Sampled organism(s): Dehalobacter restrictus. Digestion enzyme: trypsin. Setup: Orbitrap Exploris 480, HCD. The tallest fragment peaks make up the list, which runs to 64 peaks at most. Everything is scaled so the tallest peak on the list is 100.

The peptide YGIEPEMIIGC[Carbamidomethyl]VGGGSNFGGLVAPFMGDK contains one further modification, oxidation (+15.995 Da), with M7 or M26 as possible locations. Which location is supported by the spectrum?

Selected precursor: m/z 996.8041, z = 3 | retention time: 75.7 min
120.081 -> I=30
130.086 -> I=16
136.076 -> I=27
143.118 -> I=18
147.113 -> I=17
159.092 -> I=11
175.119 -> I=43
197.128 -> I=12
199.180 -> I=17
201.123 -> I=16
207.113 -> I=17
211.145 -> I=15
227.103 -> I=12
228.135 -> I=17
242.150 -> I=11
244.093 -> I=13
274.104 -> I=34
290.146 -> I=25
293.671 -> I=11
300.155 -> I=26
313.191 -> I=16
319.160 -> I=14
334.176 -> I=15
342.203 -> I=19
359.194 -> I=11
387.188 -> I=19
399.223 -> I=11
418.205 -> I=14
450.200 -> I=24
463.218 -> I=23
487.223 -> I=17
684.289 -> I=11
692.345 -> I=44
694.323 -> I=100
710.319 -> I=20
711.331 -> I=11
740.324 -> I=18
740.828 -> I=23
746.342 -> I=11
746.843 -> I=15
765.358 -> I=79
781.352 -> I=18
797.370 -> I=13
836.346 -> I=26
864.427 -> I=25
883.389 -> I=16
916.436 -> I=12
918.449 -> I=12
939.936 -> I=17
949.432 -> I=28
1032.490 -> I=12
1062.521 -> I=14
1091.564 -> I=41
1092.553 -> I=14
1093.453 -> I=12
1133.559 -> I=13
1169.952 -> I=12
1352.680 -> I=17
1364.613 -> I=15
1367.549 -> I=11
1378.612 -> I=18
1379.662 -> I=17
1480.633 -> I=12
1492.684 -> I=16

The fragment evidence, y6 at 694.323, y7 at 765.358 and y11 at 1091.564, agrees with M7 but not with M26. Modification site M7, peptide YGIEPEM[Oxidation]IIGC[Carbamidomethyl]VGGGSNFGGLVAPFMGDK.

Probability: 0.99
Explained peaks: 694.323 is y6, 765.358 is y7, 1091.564 is y11, 120.081 is Imm-F, 949.432 is b8, 136.076 is Imm-Y, 300.155 is internal GIE, 836.346 is b7, 864.427 is y8, 450.200 is y4, 463.218 is b4, 228.135 is internal GGL, 487.223 is internal PEM[Oxidation]I, 147.113 is y1, 1352.680 is y13, 130.086 is y1-17, 1492.684 is b14, 334.176 is b3, 1062.521 is b9, 319.160 is y3, 797.370 is y17-17^2+, 227.103 is internal EP